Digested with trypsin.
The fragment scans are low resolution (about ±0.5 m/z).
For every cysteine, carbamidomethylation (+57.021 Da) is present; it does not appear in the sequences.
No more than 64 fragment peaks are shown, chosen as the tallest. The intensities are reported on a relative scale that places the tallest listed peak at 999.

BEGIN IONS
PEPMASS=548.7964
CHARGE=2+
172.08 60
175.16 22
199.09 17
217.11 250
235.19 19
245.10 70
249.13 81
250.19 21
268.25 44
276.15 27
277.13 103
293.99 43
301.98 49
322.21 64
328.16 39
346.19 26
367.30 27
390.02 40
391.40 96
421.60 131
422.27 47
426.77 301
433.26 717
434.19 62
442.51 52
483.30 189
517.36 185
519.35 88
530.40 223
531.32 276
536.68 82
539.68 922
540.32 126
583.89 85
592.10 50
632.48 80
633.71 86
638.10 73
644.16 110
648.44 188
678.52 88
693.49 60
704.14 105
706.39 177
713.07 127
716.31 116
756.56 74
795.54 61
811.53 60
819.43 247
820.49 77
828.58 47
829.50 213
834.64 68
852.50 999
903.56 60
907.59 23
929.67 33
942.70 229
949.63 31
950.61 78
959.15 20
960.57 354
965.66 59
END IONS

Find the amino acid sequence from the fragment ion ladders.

The precursor at m/z 548.7964 with charge 2+ has a neutral mass of 1095.578 Da.

The y-ion series, read from the C-terminus, with a start of 19.018 (water plus a proton):
y(n) 391.40: +372.38 = possibly W + W
y(n) 519.35: +127.95 = K/Q
y(n) 648.44: +129.09 = E
y(n) 795.54: +147.10 = F
y(n) 852.50: +56.96 = G
y(n) 965.66: +113.16 = L/I
Whole peptide (MH+) minus the last y ion: 130.93 = M

Take a proton (1.007) as the start and read the b series from the N-terminus:
b2 245.10: +244.09 = possibly D + E, or F + P, or L/I + M, or M(+15.99) + P (order not shown)
b(n) 706.39: +461.29 = a stretch of undetermined residues
b(n) 950.61: +244.22 = possibly D + E, or F + P, or L/I + M, or M(+15.99) + P (order not shown)
Remaining mass between the last b ion and MH+ - H2O: 127.96 = K/Q

That gives MLGFE(K/Q)[244.22 Da](K/Q); these steps do not settle the rest. L is written for L/I.

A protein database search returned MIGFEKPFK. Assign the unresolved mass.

The gap of 244.22 is PF, calculated 244.121.
Its calculated mass is 1095.579 Da, and the precursor gives 1095.578.

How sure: 0.99
Marked peaks: 852.50 [y(7)], 539.68 [p-H2O(2+)], 426.77 [y(7)(2+)], 217.11 [a(2)], 483.30 [y(8)(2+)], 648.44 [y(5)], 706.39 [b(6)], 277.13 [y(2)-NH3], 391.40 [y(3)], 519.35 [y(4)], 950.61 [b(8)], 245.10 [b(2)], 795.54 [y(6)], 965.66 [y(8)], 276.15 [y(2)-H2O]